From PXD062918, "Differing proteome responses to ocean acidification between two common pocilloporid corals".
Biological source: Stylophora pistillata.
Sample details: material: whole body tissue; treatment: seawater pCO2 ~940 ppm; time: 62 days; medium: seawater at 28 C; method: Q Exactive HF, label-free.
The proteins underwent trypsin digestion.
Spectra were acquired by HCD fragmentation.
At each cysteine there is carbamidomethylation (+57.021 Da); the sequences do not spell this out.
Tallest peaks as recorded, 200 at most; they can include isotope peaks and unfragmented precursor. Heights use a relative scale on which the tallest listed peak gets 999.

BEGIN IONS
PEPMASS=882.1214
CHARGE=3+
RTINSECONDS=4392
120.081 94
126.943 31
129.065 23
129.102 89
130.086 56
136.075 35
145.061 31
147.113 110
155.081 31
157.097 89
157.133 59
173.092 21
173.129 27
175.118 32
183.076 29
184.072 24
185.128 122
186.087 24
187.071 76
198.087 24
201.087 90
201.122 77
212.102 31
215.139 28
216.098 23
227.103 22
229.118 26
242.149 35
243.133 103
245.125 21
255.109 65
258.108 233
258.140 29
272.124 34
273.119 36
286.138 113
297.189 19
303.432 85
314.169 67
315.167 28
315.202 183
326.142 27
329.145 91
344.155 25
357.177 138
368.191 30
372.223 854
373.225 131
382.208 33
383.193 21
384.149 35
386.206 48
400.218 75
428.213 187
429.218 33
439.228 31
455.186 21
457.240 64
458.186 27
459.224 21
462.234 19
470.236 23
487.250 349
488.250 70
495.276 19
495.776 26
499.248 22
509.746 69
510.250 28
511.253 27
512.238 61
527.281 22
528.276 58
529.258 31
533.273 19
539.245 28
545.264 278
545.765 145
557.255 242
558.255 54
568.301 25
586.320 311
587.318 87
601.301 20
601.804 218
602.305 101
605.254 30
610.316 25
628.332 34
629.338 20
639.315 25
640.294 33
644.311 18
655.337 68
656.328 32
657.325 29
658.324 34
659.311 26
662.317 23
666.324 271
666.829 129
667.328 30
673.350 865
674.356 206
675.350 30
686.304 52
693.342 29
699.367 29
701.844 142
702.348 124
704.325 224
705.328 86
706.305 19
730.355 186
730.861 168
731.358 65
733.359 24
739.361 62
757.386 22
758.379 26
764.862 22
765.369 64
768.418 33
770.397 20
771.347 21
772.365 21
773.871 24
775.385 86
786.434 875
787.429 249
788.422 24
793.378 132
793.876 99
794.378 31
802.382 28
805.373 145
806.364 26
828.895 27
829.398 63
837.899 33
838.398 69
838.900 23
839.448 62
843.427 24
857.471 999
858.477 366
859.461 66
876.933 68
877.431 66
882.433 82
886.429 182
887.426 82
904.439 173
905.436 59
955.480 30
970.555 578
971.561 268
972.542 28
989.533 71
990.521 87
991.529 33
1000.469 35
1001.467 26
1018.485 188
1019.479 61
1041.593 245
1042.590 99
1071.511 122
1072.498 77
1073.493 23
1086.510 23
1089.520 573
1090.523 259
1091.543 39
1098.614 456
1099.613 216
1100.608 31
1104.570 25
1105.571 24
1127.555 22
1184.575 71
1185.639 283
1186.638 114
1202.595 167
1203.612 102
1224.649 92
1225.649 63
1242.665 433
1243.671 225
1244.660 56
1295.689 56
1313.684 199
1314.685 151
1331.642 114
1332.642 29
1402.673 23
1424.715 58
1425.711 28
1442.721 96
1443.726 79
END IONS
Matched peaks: y1 = 147.113, y3 = 315.202, y4 = 372.223, y5 = 487.250, y6 = 586.320, y7 = 673.350, y8 = 786.434, y9 = 857.471, y10 = 970.555, y11 = 1041.593, y12 = 1098.614, y13 = 1185.639, y14 = 1242.665, b2 = 157.097, b3 = 286.138, b4 = 357.177, b5 = 428.213, b6 = 557.255, b7 = 704.325, b8 = 805.373, b9 = 904.439, b10 = 1018.485, b11 = 1089.520, b12 = 1202.595, b13 = 1331.642, b14 = 1402.673, y1-NH3 = 130.086, y2-NH3 = 201.122, y3-H2O = 297.189, y7-H2O = 655.337, y7-NH3 = 656.328, y8-H2O = 768.418, y14-H2O = 1224.649, y15-H2O = 1295.689, b6-H2O = 539.245, b9-H2O = 886.429, b10-H2O = 1000.469, b11-H2O = 1071.511, b11-NH3 = 1072.498, a2 = 129.102, a5 = 400.218, a6 = 529.258, AG internal = 129.065, GS internal = 145.061, GP internal = 155.081, AL-CO internal = 157.133, EA-CO internal = 173.092, EA-H2O internal = 183.076, AL internal = 185.128, NA internal = 186.087, GE internal = 187.071, AGS-H2O internal = 198.087, EA internal = 201.087, LE-CO internal = 215.139, AGS internal = 216.098, GAL internal = 242.149, LE internal = 243.133, GEA internal = 258.108, EAA internal = 272.124, AGSG internal = 273.119, ALE internal = 314.169, TVN internal = 315.167, GEAA internal = 329.145, FTVN internal = 462.234, Imm-F = 120.081, y4 iso1 = 373.225, b5 iso1 = 429.218, y5 iso1 = 488.250, b6 iso1 = 558.255, y6 iso1 = 587.318, y7 iso1 = 674.356, b7 iso1 = 705.328, y9 iso1 = 858.477, b9-H2O iso1 = 887.426, b9 iso1 = 905.436, y10 iso1 = 971.561, b10-H2O iso1 = 1001.467, b10 iso1 = 1019.479, y11 iso1 = 1042.590, b11-NH3 iso1 = 1073.493, b11 iso1 = 1090.523, y12 iso1 = 1099.613, y12 iso2 = 1100.608, y13 iso1 = 1186.638, y14-H2O iso1 = 1225.649, y14 iso1 = 1243.671, b13 iso1 = 1332.642
ID: VGEAAEFTVNALEAGSGALALSVDGPAK
Match confidence: confident
Modified residues: none | Theoretical neutral mass: 2643.3392 Da | Mass error: +1.2 ppm | Explained intensity: 69% | Backbone bonds with an ion: 25 of 27 | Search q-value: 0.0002 | Protein: Filamin-A (Flna, A0A2B4S6V6) | Residues: 2828-2855 | Neutral mass: 2643.342 Da